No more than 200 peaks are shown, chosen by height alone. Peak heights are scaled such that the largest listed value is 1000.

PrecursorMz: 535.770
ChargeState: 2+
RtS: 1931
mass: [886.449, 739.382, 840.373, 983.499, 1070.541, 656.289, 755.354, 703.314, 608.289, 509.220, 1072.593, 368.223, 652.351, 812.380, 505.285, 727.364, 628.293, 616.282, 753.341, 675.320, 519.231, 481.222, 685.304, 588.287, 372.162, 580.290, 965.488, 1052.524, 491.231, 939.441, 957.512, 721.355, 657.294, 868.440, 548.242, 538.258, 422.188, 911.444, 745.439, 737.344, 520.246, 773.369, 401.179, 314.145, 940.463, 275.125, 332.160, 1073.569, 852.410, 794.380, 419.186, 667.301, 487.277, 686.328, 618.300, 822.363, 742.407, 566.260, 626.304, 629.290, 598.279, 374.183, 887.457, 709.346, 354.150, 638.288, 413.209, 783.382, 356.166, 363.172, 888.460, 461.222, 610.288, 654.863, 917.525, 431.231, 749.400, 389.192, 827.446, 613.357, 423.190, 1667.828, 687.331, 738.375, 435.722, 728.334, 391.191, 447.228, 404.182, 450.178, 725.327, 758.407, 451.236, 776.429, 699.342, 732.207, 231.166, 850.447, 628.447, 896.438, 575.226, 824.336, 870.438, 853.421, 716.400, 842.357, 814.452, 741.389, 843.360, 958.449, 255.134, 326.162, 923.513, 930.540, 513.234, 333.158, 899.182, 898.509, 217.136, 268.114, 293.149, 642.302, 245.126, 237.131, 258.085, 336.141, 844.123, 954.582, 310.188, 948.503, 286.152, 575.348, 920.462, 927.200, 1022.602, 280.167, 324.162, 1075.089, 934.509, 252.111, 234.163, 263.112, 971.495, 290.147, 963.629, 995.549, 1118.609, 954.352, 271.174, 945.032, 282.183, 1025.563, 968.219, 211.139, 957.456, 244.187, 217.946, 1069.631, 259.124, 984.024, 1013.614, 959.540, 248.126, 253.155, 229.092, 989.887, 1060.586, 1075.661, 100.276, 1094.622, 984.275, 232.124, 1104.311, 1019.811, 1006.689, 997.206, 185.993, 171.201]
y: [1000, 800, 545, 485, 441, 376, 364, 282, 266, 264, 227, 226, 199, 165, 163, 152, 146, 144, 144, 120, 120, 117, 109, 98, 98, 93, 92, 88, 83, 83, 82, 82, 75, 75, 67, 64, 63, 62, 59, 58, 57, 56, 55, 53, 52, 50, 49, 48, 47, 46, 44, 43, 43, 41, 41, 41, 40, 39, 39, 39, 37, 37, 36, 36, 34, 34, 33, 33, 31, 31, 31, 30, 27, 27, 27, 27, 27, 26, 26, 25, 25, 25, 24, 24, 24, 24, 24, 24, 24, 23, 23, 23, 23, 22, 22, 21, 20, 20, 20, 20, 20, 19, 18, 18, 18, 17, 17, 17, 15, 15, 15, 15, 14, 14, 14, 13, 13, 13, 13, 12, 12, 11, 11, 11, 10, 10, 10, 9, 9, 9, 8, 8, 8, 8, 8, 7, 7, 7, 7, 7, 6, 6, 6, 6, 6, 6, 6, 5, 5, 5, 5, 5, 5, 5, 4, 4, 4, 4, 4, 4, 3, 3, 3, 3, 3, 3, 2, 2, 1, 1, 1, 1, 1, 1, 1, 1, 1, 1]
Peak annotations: 231.166 [y(2)]; 368.223 [y(3)]; 505.285 [y(4)]; 652.351 [y(5)]; 739.382 [y(6)]; 886.449 [y(7)]; 983.499 [y(8)]; 332.160 [b(3)]; 419.186 [b(4)]; 566.260 [b(5)]; 703.314 [b(6)]; 840.373 [b(7)]; 939.441 [b(8)]; 487.277 [y(4)-H2O]; 868.440 [y(7)-H2O]; 965.488 [y(8)-H2O]; 314.145 [b(3)-H2O]; 401.179 [b(4)-H2O]; 548.242 [b(5)-H2O]; 685.304 [b(6)-H2O]; 822.363 [b(7)-H2O]; 461.222 [b(8)-H2O^2]; 391.191 [a(4)]; 538.258 [a(5)]; 675.320 [a(6)]; 812.380 [a(7)]; 911.444 [a(8)]; 1070.541 [precursor]; 217.136 [internal-PF-CO]; 237.131 [internal-HV]; 245.126 [internal-PF]; 275.125 [internal-HH]; 354.150 [internal-SFH-H2O]; 372.162 [internal-SFH]; 422.188 [internal-FHH]; 509.220 [internal-SFHH]; 519.231 [internal-FSFH]; 616.282 [internal-PFSFH]; 753.341 [internal-PFSFHH]; 333.158 [b(3)+i]; 423.190 [internal-FHH+i]; 887.457 [y(7)+i]; 888.460 [y(7)+2i]
Ranking:
#1 SPFSFHHVL	0.99
Calculated mass: 1069.5345 Da; Matched intensity: 60%; Bond coverage: 8 of 8; Protein match: Integrin beta-7 (ITGB7, P26010); Taxon: Homo sapiens; Neutral mass: 1069.525 Da

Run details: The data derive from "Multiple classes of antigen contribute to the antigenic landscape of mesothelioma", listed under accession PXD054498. Source species: Homo sapiens. The sample: material: pleural effusion cells; clinical group: epithelioid malignant pleural mesothelioma; extract: HLA class I peptides (W6/32 immunoprecipitation). Peptides analyzed as is, no protease digest. The measurements were made on Bruker Daltonics timsTOF series.